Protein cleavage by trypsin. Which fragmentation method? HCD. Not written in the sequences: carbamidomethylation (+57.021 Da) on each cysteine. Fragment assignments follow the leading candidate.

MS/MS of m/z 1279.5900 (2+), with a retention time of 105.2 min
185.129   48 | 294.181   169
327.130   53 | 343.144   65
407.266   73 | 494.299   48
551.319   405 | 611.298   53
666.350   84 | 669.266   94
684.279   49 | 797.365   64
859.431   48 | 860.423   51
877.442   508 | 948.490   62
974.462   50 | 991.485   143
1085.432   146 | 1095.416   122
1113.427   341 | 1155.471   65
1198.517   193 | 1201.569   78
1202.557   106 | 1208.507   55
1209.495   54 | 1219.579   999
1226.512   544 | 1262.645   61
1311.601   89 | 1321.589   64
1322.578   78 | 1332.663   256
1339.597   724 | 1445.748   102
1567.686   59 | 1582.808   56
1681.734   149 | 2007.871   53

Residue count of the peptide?
Length: 23 residues.

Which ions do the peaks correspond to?
| m/z | ion |
|---|---|
| 294.181 | y2 +FK |
| 407.266 | y3 +L |
| 494.299 | y4 +S |
| 551.319 | y5 +G |
| 666.350 | y6 +D |
| 877.442 | y8 +PN |
| 991.485 | y9 +N |
| 1219.579 | y11 +PM |
| 1332.663 | y12 +L |
| 1445.748 | y13 +L |
| 1582.808 | y14 +H |
| 185.129 | b2 +AL |
| 1113.427 | b10 |
| 1226.512 | b11 +L |
| 1339.597 | b12 +L |
| 1567.686 | b14 +PM |
| 1681.734 | b15 +N |
| 2007.871 | b18 +PND |
| 859.431 | y8-H2O |
| 860.423 | y8-NH3 |
| 974.462 | y9-NH3 |
| 1201.569 | y11-H2O |
| 1202.557 | y11-NH3 |
| 1095.416 | b10-H2O |
| 1208.507 | b11-H2O |
| 1209.495 | b11-NH3 |
| 1321.589 | b12-H2O |
| 1322.578 | b12-NH3 |
| 1085.432 | a10 |
| 1198.517 | a11 |
| 1311.601 | a12 |
| 327.130 | int. PND |
| 343.144 | int. PMN |
| 669.266 | int. PMNPND |

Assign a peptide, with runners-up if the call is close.
ALENDADCSHLLPMNPNDGSLFK, near certain

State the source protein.
Plastin-1 (Pls1, Q3V0K9), residues 135 to 157.

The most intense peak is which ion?
The ion y11 accounts for m/z 1219.579: the last 11 residues (PMNPNDGSLFK), charge 1+.

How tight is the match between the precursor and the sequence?
Against the calculated m/z of 1279.5861, the error is +3.0 ppm.

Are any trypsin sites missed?
Missed cleavages: none.